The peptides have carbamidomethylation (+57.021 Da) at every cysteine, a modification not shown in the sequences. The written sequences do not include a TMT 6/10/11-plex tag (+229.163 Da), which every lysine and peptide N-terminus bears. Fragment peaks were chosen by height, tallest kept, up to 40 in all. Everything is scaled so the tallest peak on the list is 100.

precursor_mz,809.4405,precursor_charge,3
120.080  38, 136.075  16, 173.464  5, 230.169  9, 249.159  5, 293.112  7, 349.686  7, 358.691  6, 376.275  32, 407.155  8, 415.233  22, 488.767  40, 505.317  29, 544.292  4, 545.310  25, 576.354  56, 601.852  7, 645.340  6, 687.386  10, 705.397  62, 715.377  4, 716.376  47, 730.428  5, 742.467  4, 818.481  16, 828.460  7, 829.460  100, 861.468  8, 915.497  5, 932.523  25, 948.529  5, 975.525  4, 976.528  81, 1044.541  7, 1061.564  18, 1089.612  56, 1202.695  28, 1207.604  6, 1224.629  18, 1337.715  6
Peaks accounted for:
120.08: F immonium
136.08: Y immonium
230.17: intact tag
293.11: internal YE
376.28: y1
407.16: internal YEN
505.32: y2
544.29: b3
576.35: y3
645.34: b4
687.39: y4-H2O
705.40: y4
716.38: b5
818.48: y5
829.46: b6
915.50: y6-NH3
932.52: y6
948.53: a7
976.53: b7
1044.54: y7-NH3
1061.56: y7
1089.61: b8
1202.70: b9
1207.60: y8-NH3
1224.63: y8
1337.72: y9
Call: ANETALFLLYENLEAEK
Confidence in the match: near certain
Mass error: -6.2 ppm
Intensity explained: 82%
Backbone bonds with an ion: 14 of 16
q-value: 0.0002
From protein: K Homology domain-containing protein (CTHT_0025510, G0S5Z9)
Position in protein: 333-349
Residues the ladder does not order: A1-E3

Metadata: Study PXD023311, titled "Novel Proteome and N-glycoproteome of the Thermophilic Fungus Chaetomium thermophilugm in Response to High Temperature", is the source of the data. Organism(s): Thermochaetoides thermophila. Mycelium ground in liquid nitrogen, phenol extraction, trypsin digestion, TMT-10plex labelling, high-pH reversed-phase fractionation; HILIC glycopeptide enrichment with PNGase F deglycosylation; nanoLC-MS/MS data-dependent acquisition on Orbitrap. Protease: trypsin. Setup: Q Exactive Plus, HCD.